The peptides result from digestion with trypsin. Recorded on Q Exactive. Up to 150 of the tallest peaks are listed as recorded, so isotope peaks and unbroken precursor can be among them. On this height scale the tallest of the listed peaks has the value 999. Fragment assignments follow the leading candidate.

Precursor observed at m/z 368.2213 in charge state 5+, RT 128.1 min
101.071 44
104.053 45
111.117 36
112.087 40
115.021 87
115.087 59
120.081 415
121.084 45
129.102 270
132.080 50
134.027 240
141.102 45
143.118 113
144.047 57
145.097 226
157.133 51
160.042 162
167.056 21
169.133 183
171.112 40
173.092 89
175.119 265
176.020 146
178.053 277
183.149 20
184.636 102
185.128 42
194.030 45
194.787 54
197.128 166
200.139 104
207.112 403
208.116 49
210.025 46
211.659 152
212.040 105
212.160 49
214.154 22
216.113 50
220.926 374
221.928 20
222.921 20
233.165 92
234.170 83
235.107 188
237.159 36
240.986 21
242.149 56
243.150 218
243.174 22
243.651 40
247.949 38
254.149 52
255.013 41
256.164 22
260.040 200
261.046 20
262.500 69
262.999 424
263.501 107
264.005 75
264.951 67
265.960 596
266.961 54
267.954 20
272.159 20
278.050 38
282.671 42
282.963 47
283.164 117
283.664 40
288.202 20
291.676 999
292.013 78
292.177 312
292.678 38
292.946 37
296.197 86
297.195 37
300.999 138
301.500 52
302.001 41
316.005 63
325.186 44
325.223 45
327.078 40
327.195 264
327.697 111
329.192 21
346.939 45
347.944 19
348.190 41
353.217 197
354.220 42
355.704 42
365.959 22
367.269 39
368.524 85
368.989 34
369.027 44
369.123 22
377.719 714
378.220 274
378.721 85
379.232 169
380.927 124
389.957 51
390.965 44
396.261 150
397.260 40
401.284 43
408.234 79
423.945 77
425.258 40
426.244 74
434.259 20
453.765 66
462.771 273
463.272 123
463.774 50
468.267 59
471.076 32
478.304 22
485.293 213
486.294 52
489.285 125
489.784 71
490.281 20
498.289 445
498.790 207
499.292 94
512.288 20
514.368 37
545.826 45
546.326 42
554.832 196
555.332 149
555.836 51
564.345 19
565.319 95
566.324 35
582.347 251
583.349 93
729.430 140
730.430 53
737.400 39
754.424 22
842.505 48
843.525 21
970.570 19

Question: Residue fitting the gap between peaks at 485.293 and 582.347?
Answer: They sit 97.054 apart, and that matches proline (P) (residue mass 97.053).

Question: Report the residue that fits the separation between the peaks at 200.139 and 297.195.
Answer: For a gap of 97.056, the match is proline (P), with residue mass 97.053.

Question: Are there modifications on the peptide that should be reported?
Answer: Modifications to report: none.

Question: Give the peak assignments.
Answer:
* 175.12 = y1 +R
* 485.29 = y4 +PGR
* 243.15 = y4²⁺
* 582.35 = y5 +P
* 291.68 = y5²⁺
* 194.79 = y5³⁺
* 327.20 = y6²⁺ +A
* 754.42 = y7 +T
* 377.72 = y7²⁺
* 434.26 = y8²⁺ +I
* 462.77 = y9²⁺ +G
* 498.29 = y10²⁺ +A
* 554.83 = y11²⁺ +I
* 200.14 = b2 +AK
* 297.20 = b3 +P
* 396.26 = b4 +V
* 729.43 = b7 +VSF
* 842.51 = b8 +I
* 970.57 = b10 +AG
* 468.27 = y4-NH3
* 565.32 = y5-NH3
* 283.16 = y5-NH3²⁺
* 737.40 = y7-NH3
* 425.26 = y8-H2O²⁺
* 453.77 = y9-H2O²⁺
* 489.29 = y10-H2O²⁺
* 545.83 = y11-H2O²⁺
* 379.23 = b4-NH3
* 478.30 = b5-NH3
* 564.35 = b6-H2O
* 143.12 = internal GI-CO
* 145.10 = internal TA-CO
* 157.13 = internal IA-CO
* 169.13 = internal PV-CO
* 171.11 = internal GI
* 173.09 = internal TA
* 185.13 = internal IA
* 197.13 = internal PV
* 207.11 = internal SF-CO
* 235.11 = internal SF
* 242.15 = internal IAG
* 254.15 = internal GIT-H2O
* 272.16 = internal GIT
* 296.20 = internal PVV
* 325.22 = internal KPV
* 348.19 = internal SFI
* 408.23 = internal PPGR
* 112.09 = imm(R-NH3)
* 120.08 = imm(F)
* 121.08 = imm(F) iso1
* 208.12 = internal SF-CO iso1
* 243.65 = y4²⁺ iso1
* 283.66 = y5-NH3²⁺ iso1
* 292.18 = y5²⁺ iso1
* 292.68 = y5²⁺ iso2
* 327.70 = y6²⁺ iso1
* 378.22 = y7²⁺ iso1
* 378.72 = y7²⁺ iso2
* 463.27 = y9²⁺ iso1
* 463.77 = y9²⁺ iso2
* 486.29 = y4 iso1
* 489.78 = y10-H2O²⁺ iso1
* 498.79 = y10²⁺ iso1
* 499.29 = y10²⁺ iso2
* 546.33 = y11-H2O²⁺ iso1
* 555.33 = y11²⁺ iso1
* 555.84 = y11²⁺ iso2
* 566.32 = y5-NH3 iso1
* 583.35 = y5 iso1
* 730.43 = b7 iso1

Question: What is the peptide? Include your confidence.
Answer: AKPVVSFIAGITAPPGRR
Reliability: confident

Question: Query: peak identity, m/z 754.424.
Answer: The annotation at m/z 754.424 is y7, which stands for the last 7 residues (TAPPGRR), charge 1+.

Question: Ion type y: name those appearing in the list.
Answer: y1, y4, y5, y6, y7, y8, y9, y10 and y11.